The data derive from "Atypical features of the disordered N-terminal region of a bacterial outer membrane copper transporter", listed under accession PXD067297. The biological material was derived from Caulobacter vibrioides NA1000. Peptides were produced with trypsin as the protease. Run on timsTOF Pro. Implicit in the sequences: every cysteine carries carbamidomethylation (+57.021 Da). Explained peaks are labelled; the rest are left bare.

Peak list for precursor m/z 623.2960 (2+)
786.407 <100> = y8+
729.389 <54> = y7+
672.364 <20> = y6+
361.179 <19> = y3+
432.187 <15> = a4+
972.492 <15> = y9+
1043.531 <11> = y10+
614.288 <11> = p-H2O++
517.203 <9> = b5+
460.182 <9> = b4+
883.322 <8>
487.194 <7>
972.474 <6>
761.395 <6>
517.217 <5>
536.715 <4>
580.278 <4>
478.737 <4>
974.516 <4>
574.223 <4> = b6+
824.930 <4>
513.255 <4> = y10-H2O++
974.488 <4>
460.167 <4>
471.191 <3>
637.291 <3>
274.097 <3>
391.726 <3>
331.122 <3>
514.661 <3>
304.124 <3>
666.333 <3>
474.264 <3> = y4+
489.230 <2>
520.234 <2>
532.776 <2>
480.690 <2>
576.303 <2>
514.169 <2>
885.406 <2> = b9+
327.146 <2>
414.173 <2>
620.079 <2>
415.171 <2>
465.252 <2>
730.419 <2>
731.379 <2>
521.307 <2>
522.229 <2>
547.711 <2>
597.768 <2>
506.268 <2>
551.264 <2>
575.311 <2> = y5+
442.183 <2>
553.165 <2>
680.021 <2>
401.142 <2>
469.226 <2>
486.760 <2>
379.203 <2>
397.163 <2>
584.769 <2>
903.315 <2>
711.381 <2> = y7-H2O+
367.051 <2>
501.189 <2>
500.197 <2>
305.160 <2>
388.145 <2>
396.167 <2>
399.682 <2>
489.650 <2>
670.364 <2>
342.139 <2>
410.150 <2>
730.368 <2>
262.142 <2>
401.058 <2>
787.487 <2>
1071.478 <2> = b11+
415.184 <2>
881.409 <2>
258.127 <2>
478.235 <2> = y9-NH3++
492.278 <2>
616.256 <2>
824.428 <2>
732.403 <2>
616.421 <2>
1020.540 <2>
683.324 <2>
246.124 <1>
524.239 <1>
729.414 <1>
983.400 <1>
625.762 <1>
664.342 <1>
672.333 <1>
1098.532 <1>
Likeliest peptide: SDAWGGPTIGER 0.99
Elemental formula: C53H80N16O19
Calculated mass: 1244.5786 Da
Error: -0.9 ppm
Share of listed intensity explained: 58%
Cleavages seen: 9 of 11
Protein: Old yellow enzyme (OYE)-family NADH:flavin oxidoreductase (CCNA_02213, A0A0H3C8H7)
Taxon: Caulobacter vibrioides
Measured neutral mass: 1244.577 Da
Residues whose order the peaks leave open: S1-D2, G10-E11